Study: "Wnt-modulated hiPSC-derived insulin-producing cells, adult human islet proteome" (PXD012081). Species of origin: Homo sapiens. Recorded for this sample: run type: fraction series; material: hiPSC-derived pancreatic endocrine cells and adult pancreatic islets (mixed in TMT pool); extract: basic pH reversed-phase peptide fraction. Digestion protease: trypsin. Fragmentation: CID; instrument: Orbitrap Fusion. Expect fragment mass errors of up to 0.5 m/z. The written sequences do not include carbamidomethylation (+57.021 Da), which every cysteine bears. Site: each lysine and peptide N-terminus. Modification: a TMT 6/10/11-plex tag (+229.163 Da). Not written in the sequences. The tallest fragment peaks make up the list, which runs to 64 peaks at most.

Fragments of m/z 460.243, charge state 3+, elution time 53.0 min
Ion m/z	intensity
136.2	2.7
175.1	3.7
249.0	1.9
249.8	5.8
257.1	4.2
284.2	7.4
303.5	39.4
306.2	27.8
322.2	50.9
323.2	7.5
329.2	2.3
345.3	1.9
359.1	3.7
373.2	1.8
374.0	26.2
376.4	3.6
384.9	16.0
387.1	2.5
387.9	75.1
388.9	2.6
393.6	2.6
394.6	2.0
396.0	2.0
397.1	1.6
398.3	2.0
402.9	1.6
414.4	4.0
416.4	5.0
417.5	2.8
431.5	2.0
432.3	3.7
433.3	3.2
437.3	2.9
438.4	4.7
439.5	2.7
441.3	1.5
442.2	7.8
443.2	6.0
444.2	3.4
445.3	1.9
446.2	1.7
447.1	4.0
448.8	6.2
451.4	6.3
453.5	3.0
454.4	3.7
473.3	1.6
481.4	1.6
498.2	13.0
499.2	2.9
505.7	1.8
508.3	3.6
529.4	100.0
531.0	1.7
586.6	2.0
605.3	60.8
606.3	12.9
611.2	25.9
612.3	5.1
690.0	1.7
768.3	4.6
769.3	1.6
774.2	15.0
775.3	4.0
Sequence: MHLYPADFR 0.99
Molecular formula: C61[13C]4H96N15[15N]O15S | Calculated monoisotopic mass: 1377.7066 Da | Backbone bonds with an ion: 7 of 8 | Protein's organism: Homo sapiens
Matched peaks:
- y1, 175.1
- y2, 322.2
- y3, 437.3
- y4, 508.3
- y5, 605.3
- y5 2+, 303.5
- y6, 768.3
- y6 2+, 384.9
- b2, 498.2
- b3, 611.2
- b3 2+, 306.2
- b4 2+, 387.9
- b7 2+, 529.4
- immonium Y, 136.2
- b2 iso1, 499.2
- y5 iso1, 606.3
- b3 iso1, 612.3
- y6 iso1, 769.3